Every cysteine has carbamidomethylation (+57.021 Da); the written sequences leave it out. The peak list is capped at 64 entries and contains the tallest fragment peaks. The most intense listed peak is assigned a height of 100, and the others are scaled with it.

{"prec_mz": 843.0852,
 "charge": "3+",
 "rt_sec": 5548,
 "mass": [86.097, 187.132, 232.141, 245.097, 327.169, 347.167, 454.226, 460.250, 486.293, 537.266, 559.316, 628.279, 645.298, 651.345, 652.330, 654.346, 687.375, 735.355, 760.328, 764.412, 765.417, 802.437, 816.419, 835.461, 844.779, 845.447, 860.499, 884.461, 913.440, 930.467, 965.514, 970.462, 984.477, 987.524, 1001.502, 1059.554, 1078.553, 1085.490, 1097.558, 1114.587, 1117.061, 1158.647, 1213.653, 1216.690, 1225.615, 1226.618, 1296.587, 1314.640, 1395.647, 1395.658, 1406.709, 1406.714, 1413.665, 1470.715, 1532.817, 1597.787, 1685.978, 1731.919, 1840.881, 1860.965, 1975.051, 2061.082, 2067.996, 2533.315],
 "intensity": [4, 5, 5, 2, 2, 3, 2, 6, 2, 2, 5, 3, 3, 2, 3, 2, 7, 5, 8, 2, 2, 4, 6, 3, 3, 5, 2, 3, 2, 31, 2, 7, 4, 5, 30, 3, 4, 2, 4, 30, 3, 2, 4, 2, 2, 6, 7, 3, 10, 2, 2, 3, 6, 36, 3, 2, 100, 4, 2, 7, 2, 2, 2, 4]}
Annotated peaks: 86.097 Imm-L/I | 232.141 y2 | 327.169 b4-H2O | 347.167 y3 | 454.226 int. PIDQ | 460.250 y4 | 559.316 y5 | 628.279 b6-NH3 | 645.298 b6 | 654.346 int. PIDQTV | 687.375 y6 | 760.328 b7 | 816.419 y7 | 884.461 y16 2+ | 913.440 y8-NH3 | 930.467 y8 | 970.462 b9 | 984.477 y9-NH3 | 1001.502 y9 | 1085.490 b10 | 1097.558 y10-NH3 | 1114.587 y10 | 1213.653 y11 | 1296.587 b12-H2O | 1395.658 b13-H2O | 1413.665 b13 | 1597.787 b15 | 1840.881 b17 | 2067.996 b19
Top candidate: SGTVNWDPIDQTVLANEQVIDGR 50%; or SGTVNWDPLDQTVLANEQVIDGR 50%

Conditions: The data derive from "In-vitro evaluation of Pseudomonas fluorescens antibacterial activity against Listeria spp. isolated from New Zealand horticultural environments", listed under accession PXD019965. Organism of origin: Pseudomonas fluorescens. Conditions of this sample: material: cells; medium: BHI broth; time: 24 h growth; extract: whole-cell lysate, tryptic digest. The enzyme used for digestion was trypsin. Instrument for these spectra: TripleTOF 6600.